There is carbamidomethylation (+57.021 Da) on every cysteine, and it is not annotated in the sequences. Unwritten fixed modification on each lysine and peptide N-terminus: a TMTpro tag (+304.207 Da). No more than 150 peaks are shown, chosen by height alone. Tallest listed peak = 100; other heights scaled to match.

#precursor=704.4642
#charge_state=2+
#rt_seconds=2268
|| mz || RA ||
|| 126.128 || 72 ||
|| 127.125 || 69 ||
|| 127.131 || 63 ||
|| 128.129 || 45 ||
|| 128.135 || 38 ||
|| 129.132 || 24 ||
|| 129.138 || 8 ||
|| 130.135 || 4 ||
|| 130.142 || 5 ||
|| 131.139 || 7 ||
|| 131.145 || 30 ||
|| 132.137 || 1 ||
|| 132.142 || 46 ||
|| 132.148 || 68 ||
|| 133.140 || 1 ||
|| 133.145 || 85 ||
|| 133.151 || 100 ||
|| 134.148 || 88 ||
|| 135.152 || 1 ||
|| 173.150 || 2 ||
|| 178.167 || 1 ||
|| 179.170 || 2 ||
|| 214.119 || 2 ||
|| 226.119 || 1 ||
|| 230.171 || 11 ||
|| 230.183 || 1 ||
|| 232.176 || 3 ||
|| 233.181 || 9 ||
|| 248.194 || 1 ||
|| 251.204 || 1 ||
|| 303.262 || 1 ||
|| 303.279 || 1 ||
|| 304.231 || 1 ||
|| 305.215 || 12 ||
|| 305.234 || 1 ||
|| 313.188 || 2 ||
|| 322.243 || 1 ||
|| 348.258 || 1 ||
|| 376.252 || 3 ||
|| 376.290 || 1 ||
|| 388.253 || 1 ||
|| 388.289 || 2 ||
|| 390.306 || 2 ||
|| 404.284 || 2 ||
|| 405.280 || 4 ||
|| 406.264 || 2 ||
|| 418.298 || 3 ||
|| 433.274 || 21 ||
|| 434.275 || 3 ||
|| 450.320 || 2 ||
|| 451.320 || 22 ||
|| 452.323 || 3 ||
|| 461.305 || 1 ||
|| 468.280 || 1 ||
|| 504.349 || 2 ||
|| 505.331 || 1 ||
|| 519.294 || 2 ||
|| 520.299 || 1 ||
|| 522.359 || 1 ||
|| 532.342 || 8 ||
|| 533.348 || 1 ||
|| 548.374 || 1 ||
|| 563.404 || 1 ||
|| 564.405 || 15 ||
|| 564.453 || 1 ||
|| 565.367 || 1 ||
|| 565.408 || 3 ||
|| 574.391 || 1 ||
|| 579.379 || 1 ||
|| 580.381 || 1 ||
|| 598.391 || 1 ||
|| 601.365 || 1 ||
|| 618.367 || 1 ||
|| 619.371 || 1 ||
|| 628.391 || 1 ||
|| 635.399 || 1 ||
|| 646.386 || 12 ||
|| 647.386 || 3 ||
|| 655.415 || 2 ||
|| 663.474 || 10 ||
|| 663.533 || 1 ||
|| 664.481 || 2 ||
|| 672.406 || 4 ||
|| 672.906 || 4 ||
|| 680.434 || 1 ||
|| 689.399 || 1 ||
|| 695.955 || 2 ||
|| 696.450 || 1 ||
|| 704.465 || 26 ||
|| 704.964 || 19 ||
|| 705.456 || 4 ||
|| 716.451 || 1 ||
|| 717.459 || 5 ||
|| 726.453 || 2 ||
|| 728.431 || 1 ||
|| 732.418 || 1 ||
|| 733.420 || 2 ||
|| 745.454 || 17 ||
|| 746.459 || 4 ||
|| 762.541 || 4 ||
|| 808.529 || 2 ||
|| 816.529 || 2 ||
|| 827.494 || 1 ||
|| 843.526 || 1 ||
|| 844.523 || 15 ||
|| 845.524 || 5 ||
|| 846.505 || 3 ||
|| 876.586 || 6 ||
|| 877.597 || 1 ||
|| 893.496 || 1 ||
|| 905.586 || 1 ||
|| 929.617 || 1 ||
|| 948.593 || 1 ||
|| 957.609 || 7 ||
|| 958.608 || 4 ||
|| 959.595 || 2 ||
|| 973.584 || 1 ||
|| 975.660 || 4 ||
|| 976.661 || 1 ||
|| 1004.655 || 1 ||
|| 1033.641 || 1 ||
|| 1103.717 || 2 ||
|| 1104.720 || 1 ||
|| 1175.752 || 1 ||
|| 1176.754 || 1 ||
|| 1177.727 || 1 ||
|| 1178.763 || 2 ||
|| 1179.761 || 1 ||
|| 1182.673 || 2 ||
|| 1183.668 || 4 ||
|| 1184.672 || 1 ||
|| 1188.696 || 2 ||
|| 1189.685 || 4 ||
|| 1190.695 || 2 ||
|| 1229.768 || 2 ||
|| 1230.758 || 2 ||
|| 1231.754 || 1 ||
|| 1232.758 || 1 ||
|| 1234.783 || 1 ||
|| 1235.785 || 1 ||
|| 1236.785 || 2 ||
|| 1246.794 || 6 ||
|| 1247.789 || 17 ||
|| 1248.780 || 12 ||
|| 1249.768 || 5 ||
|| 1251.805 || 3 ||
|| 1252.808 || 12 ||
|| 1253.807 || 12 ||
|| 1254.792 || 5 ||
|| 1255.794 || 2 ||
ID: QVNVVLK (prob. 99%)
Mods: only the fixed ones
Elemental formula: C52[13C]14H116N12[15N]4O16
Monoisotopic mass: 1406.9106 Da
Backbone bonds with an ion: 6 of 6
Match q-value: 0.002
From protein: CYFIP-related Rac1 interactor B (CYRIB, Q9NUQ9)
Species: Homo sapiens
Measured neutral mass: 1406.914 Da
Order taken from the database: none
Explained peaks:
m/z 451.320: y1+
m/z 564.405: y2+
m/z 663.474: y3+
m/z 762.541: y4+
m/z 876.586: y5+
m/z 975.660: y6+
m/z 433.274: b1+
m/z 532.342: b2+
m/z 646.386: b3+
m/z 745.454: b4+
m/z 844.523: b5+
m/z 957.609: b6+
m/z 728.431: b4-NH3+
m/z 827.494: b5-NH3+
m/z 405.280: a1+
m/z 504.349: a2+
m/z 717.459: a4+
m/z 816.529: a5+
m/z 929.617: a6+
m/z 695.955: p-NH3++
m/z 704.465: p++
m/z 214.119: int. VN
m/z 313.188: int. VNV
m/z 305.215: tag ion
m/z 126.128: reporter ion
m/z 127.125: reporter ion
m/z 127.131: reporter ion
m/z 128.129: reporter ion
m/z 128.135: reporter ion
m/z 129.132: reporter ion
m/z 129.138: reporter ion
m/z 130.135: reporter ion
m/z 130.142: reporter ion
m/z 131.139: reporter ion
m/z 131.145: reporter ion
m/z 132.137: reporter ion
m/z 132.142: reporter ion
m/z 132.148: reporter ion
m/z 133.140: reporter ion
m/z 133.145: reporter ion
m/z 133.151: reporter ion
m/z 134.148: reporter ion
m/z 135.152: reporter ion
m/z 434.275: b1+ isotope
m/z 452.323: y1+ isotope
m/z 533.348: b2+ isotope
m/z 565.408: y2+ isotope
m/z 647.386: b3+ isotope
m/z 664.481: y3+ isotope
m/z 704.964: p++ isotope
m/z 746.459: b4+ isotope
m/z 845.524: b5+ isotope
m/z 877.597: y5+ isotope
m/z 958.608: b6+ isotope
m/z 976.661: y6+ isotope

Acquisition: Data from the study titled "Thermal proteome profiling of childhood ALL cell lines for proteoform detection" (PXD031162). The sample was taken from Homo sapiens. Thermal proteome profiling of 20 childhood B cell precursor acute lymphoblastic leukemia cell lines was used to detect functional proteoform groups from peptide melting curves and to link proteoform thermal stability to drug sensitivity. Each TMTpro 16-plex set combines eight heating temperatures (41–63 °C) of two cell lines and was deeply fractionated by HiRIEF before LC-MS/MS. The sample: material: cells; health: childhood B cell precursor acute lymphoblastic leukemia; extract: soluble protein after heat treatment; fraction: 56. Protease for the digest: trypsin. Mass spectrometer Q Exactive HF, fragmentation HCD.